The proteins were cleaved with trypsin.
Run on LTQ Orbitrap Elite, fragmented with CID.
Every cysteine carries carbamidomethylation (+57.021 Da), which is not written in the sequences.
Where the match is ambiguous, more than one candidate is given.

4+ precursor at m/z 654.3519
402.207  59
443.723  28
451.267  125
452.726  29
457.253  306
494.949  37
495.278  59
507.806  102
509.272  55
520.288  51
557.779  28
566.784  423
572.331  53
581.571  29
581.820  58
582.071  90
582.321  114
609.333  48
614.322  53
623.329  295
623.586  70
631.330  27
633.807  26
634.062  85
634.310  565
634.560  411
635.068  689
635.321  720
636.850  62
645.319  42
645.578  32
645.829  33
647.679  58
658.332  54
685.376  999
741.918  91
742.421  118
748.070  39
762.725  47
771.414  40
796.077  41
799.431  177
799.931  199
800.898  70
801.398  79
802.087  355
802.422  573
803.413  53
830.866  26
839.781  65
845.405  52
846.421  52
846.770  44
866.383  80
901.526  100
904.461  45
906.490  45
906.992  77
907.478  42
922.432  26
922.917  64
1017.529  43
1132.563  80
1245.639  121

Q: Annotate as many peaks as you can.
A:
520.29,y(4)
901.53,y(8)
451.27,y(8) 2+
507.81,y(9) 2+ +L
572.33,y(10) 2+ +E
636.85,y(11) 2+ +E
685.38,y(12) 2+ +P
457.25,y(12) 3+
741.92,y(13) 2+ +L
494.95,y(13) 3+
799.43,y(14) 2+ +D
906.49,y(16) 2+ +TL
802.09,y(21) 3+
839.78,y(22) 3+ +L
803.41,b(7)
402.21,b(7) 2+
904.46,b(8) +T
452.73,b(8) 2+
1017.53,b(9) +L
509.27,b(9) 2+
1132.56,b(10) +D
566.78,b(10) 2+
1245.64,b(11) +L
623.33,b(11) 2+
800.90,b(14) 2+ +PEE
443.72,b(8)-H2O 2+
557.78,b(10)-H2O 2+
614.32,b(11)-H2O 2+
742.42,y(13) 2+ isotope
799.93,y(14) 2+ isotope
801.40,b(14) 2+ isotope
802.42,y(21) 3+ isotope
906.99,y(16) 2+ isotope

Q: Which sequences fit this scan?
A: PLYSRADTLDLPEELPGVKPFTR (0.99)

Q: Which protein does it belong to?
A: Methylmalonyl-CoA mutase, mitochondrial (Mmut, P16332), residues 69 to 91.

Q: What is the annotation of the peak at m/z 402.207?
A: What appears at m/z 402.207 is b(7) 2+, namely the first 7 residues (PLYSRAD), charge 2+.

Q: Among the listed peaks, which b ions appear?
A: b7, b8, b9, b10, b11 and b14.

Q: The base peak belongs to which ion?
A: You are looking at y(12) 2+ at m/z 685.376, which corresponds to the last 12 residues (PEELPGVKPFTR), charge 2+.